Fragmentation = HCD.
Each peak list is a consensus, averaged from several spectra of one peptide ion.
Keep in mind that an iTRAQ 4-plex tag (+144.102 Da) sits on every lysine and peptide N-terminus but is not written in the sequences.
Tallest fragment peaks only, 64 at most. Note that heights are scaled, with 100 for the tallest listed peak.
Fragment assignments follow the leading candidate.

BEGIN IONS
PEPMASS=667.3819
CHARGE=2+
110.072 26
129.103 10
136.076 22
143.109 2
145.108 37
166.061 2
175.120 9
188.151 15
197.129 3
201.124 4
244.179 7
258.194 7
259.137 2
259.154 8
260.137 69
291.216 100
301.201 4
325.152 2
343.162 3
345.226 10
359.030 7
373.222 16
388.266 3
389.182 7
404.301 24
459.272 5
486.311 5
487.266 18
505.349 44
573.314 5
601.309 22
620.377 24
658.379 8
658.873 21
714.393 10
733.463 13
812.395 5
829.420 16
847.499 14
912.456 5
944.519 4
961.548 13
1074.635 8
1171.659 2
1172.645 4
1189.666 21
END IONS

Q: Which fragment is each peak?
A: cleaved tag (145.108), b1 (260.137), y1 (291.216), int(NLD) (343.162), a2 (345.226), b2 (373.222), y2 (404.301), a3 (459.272), b3 (487.266), y3 (505.349), a4 (573.314), b4 (601.309), y4 (620.377), precursor-H2O++ (658.379), precursor-NH3++ (658.873), b5 (714.393), y5 (733.463), b6-NH3 (812.395), b6 (829.420), y6 (847.499), b7-H2O (912.456), y7-NH3 (944.519), y7 (961.548), y8 (1074.635)

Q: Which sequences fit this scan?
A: DINNLDTLK
Probability correct: 99%
Close rivals: -

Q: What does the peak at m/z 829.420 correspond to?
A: m/z 829.420, ion b6, the first 6 residues (DINNLD), charge 1+.

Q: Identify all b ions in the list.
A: b1, b2, b3, b4, b5 and b6.

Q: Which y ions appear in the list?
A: y1, y2, y3, y4, y5, y6, y7 and y8.